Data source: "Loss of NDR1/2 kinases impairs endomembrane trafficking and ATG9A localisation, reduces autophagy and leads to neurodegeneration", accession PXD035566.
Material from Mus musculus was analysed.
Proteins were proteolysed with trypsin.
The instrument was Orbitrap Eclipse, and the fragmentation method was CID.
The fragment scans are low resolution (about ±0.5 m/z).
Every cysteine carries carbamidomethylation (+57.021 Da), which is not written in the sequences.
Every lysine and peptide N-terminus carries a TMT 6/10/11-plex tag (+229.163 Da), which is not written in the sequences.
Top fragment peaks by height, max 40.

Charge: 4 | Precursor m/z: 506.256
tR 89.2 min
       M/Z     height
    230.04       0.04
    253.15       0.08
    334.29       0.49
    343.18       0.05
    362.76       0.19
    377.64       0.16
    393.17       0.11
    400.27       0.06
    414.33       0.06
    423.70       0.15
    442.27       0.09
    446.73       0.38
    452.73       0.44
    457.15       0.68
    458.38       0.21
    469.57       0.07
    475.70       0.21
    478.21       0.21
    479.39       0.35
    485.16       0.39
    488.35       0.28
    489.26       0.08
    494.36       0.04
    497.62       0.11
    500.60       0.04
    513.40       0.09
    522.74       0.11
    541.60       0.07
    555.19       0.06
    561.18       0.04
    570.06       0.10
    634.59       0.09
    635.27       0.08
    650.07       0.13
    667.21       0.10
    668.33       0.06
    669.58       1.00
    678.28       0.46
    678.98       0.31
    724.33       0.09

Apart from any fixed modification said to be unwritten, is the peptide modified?
None to report.

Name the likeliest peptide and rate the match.
ELHDPHYFSPIGFPH (0.99)

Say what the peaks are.
mz,ion
457.15,y4
334.29,y6^2
678.28,b9^2
452.73,b9^3
485.16,b10^3
362.76,b4^2
377.64,y7^2
423.70,b8^3
650.07,y11^2
522.74,b11^3
667.21,y6
570.06,y5
724.33,b4
634.59,b8^2
442.27,y8-18^2
253.15,y2
400.27,y3
668.33,y6 M+1
561.18,b7^2

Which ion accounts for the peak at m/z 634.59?
The ion b8^2 accounts for m/z 634.59: the first 8 residues (ELHDPHYF), charge 2+.